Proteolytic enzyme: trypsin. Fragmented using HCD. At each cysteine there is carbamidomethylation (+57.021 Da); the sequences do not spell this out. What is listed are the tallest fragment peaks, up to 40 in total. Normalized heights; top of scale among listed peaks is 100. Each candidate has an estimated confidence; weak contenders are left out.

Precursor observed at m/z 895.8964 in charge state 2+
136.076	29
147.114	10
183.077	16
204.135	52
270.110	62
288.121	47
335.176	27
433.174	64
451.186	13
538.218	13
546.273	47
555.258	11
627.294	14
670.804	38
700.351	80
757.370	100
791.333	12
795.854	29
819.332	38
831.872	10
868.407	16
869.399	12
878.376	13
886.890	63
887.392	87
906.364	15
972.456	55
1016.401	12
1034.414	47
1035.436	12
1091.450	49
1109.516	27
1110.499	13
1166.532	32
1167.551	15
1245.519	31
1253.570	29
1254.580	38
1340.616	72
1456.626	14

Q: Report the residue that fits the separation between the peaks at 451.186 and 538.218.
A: A gap of 87.032 fits serine (S), residue mass 87.032.

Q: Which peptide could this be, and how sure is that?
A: (+42.01)-SASYSSGHSQGPGPNMGK - 0.99

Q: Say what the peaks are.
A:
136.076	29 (immonium Y)
147.114	10 (y1)
183.077	16 (b2-H2O)
204.135	52 (y2)
270.110	62 (b3-H2O)
288.121	47 (b3)
335.176	27 (y3)
433.174	64 (b4-H2O)
451.186	13 (b4)
538.218	13 (b5)
546.273	47 (y5)
555.258	11 (y11²⁺)
627.294	14 (y13²⁺)
670.804	38 (y14²⁺)
700.351	80 (y7)
757.370	100 (y8)
791.333	12 (a8)
795.854	29 (y16²⁺)
819.332	38 (b8)
831.872	10 (?)
868.407	16 (y9-NH3)
869.399	12 (?)
878.376	13 (?)
886.890	63 (precursor-H2O²⁺)
887.392	87 (precursor-NH3²⁺)
906.364	15 (b9)
972.456	55 (y10)
1016.401	12 (b10-H2O)
1034.414	47 (b10)
1035.436	12 (?)
1091.450	49 (b11)
1109.516	27 (y11)
1110.499	13 (?)
1166.532	32 (y12)
1167.551	15 (?)
1245.519	31 (b13)
1253.570	29 (y13)
1254.580	38 (y13 isotope)
1340.616	72 (y14)
1456.626	14 (b15)

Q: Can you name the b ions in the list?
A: b3, b4, b5, b8, b9, b10, b11, b13 and b15.